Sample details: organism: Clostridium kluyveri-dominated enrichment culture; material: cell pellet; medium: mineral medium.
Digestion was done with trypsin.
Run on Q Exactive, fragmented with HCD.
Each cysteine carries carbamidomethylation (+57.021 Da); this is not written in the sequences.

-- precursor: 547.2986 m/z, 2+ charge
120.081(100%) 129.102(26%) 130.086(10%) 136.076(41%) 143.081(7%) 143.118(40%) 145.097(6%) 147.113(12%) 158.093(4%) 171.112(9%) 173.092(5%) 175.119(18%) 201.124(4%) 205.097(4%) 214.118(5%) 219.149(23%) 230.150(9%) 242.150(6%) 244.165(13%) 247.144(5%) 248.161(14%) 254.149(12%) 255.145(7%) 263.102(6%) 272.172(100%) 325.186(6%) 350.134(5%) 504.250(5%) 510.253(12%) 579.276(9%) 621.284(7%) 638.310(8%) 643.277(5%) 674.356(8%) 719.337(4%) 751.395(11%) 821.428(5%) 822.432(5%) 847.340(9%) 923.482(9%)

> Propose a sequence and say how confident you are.
1) GITAIQFDTK (0.99)

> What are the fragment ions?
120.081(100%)[imm(F)] 129.102(26%)[y1-H2O] 130.086(10%)[y1-NH3] 136.076(41%)[?] 143.081(7%)[?] 143.118(40%)[a2] 145.097(6%)[int. TA-CO] 147.113(12%)[y1] 158.093(4%)[?] 171.112(9%)[b2] 173.092(5%)[int. TA] 175.119(18%)[?] 201.124(4%)[?] 205.097(4%)[?] 214.118(5%)[?] 219.149(23%)[?] 230.150(9%)[y2-H2O] 242.150(6%)[int. IQ] 244.165(13%)[a3] 247.144(5%)[?] 248.161(14%)[y2] 254.149(12%)[b3-H2O] 255.145(7%)[?] 263.102(6%)[int. FD] 272.172(100%)[?] 325.186(6%)[b4-H2O] 350.134(5%)[?] 504.250(5%)[?] 510.253(12%)[y4] 579.276(9%)[?] 621.284(7%)[y5-NH3] 638.310(8%)[y5] 643.277(5%)[?] 674.356(8%)[?] 719.337(4%)[?] 751.395(11%)[y6] 821.428(5%)[?] 822.432(5%)[y7] 847.340(9%)[?] 923.482(9%)[y8]